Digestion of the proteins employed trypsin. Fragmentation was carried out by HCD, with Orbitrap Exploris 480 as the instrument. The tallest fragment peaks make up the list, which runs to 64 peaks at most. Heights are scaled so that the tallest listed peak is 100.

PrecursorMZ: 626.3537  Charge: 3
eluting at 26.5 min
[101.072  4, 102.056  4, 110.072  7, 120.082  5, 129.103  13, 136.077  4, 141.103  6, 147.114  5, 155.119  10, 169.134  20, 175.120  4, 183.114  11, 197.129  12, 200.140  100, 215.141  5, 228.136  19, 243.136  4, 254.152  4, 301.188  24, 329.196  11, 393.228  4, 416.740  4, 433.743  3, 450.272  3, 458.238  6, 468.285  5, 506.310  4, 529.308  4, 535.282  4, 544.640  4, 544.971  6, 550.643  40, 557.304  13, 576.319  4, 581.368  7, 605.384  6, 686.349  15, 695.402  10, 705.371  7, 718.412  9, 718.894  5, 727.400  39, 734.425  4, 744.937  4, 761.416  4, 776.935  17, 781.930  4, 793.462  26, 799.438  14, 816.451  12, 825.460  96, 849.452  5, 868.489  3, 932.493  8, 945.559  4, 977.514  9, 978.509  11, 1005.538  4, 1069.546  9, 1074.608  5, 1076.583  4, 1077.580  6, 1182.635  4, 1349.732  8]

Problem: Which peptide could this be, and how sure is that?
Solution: NIPVGTLLHNIEM(ox)KPGK
ID confidence: almost certain, 99%
Not ruled out: n/a

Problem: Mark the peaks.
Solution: 147.114 is y1 +K, 301.188 is y3 +PG, 576.319 is y5 +M(ox)K, 705.371 is y6 +E, 932.493 is y8 +NI, 1069.546 is y9 +H, 535.282 is y9^2, 1182.635 is y10 +L, 727.400 is y13^2 +GTL, 776.935 is y14^2 +V, 825.460 is y15^2 +P, 550.643 is y15^3, 228.136 is b2 +NI, 945.559 is b9, 129.103 is y1-H2O, 868.489 is y8-CH4SO, 458.238 is y8-NH3^2, 695.402 is y13-CH4SO^2, 718.894 is y13-NH3^2, 744.937 is y14-CH4SO^2, 793.462 is y15-CH4SO^2, 816.451 is y15-H2O^2, 200.140 is a2, 169.134 is int. PV-CO, 197.129 is int. PV, 215.141 is int. TL, 243.136 is int. IE, 254.152 is int. PVG, 468.285 is int. PVGTL, 581.368 is int. PVGTLL, 102.056 is E immonium, 110.072 is H immonium
Looks chimeric with: AIHALVEDQVLEVEPGR/3 at m/z 625.67, with 175.120 is y1, 329.196 is y3, 393.228 is b4, 506.310 is b5, 557.304 is y5, 605.384 is b6, 686.349 is y6, 734.425 is b7, 799.438 is y7, 849.452 is b8, 977.514 is b9, 1076.583 is b10